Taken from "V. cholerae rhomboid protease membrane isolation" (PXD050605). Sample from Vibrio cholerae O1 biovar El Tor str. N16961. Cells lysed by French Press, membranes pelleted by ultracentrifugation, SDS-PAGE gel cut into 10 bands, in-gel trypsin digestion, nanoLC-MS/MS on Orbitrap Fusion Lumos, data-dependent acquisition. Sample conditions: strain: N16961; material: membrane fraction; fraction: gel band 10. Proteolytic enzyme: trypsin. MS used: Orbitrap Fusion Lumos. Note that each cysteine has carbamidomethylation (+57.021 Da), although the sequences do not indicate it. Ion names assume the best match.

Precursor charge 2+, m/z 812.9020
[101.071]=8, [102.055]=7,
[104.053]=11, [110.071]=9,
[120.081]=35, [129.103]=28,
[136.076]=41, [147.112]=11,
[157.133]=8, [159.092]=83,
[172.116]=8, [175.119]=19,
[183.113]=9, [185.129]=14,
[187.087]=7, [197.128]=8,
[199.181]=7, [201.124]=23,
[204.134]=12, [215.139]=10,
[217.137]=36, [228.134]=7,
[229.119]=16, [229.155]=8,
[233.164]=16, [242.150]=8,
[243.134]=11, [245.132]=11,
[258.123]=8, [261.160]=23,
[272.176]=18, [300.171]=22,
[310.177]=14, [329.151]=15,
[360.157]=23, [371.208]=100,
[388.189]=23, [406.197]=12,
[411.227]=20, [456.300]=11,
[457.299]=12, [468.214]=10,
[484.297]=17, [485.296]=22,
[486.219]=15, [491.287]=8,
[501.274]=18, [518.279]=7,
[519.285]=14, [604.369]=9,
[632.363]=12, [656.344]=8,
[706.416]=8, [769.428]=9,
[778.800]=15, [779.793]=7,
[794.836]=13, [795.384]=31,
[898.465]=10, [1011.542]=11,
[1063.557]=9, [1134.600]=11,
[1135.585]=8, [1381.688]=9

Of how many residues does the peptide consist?
14 amino acid residues.

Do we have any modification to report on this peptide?
No reportable modification.

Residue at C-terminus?
The residue is lysine (K).

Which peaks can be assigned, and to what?
102.055 → imm(E)
104.053 → imm(M)
120.081 → imm(F)
129.103 → y1-H2O+
147.112 → y1+
204.134 → y2+
217.137 → a2+
245.132 → b2+
360.157 → b3+
706.416 → y6+
1063.557 → y9+
1134.600 → y10+

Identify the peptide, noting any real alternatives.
{"MLDMADELFELLGK": "99%"}

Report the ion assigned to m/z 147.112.
m/z 147.112 is assigned as y1+, that is, the last residue (K), charge 1+.